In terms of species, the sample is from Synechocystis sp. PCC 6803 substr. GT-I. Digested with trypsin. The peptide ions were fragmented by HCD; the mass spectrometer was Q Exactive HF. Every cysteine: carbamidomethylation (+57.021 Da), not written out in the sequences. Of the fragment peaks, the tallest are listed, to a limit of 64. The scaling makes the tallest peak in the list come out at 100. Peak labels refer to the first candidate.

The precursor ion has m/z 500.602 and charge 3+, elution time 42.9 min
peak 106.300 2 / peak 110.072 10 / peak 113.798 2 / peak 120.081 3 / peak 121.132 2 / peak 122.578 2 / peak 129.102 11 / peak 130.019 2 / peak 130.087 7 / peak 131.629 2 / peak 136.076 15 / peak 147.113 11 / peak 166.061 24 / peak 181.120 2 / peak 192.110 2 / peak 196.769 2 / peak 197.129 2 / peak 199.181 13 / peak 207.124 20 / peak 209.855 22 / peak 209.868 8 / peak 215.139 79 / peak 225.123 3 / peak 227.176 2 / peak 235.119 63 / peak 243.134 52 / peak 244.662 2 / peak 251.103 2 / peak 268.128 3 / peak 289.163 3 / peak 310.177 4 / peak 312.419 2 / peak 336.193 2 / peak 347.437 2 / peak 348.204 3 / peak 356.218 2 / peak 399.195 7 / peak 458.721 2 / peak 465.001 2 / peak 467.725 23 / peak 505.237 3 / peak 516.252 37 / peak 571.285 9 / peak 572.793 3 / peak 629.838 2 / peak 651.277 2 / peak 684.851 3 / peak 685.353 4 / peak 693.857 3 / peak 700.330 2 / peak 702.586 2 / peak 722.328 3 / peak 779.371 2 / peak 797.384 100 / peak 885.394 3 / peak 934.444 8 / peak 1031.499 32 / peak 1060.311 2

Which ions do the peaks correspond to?
147.113 is y1 +K, 310.177 is y2 +Y, 571.285 is y5 +GGF, 700.330 is y6 +E, 797.384 is y7 +P, 399.195 is y7 2+, 934.444 is y8 +H, 467.725 is y8 2+, 1031.499 is y9 +P, 516.252 is y9 2+, 572.793 is y10 2+ +L, 693.857 is y12 2+ +EL, 243.134 is b2 +LE, 356.218 is b3 +L, 129.102 is y1-H2O, 130.087 is y1-NH3, 779.371 is y7-H2O, 458.721 is y8-H2O 2+, 684.851 is y12-H2O 2+, 225.123 is b2-H2O, 215.139 is a2, 199.181 is int LL-CO, 207.124 is int PH-CO, 227.176 is int LL, 235.119 is int PH, 348.204 is int LPH, 651.277 is int PEGGFY, 110.072 is immonium H, 120.081 is immonium F, 136.076 is immonium Y, 685.353 is y12-H2O 2+ isotope

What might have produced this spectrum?
LELLPHPEGGFYK
Assignment confidence: very strong
Alternative assignments: nothing close

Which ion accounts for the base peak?
Peak at m/z 797.384, assigned y7: the last 7 residues (PEGGFYK), charge 1+.

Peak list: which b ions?
b2 and b3.

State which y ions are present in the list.
y1, y2, y5, y6, y7, y8, y9, y10 and y12.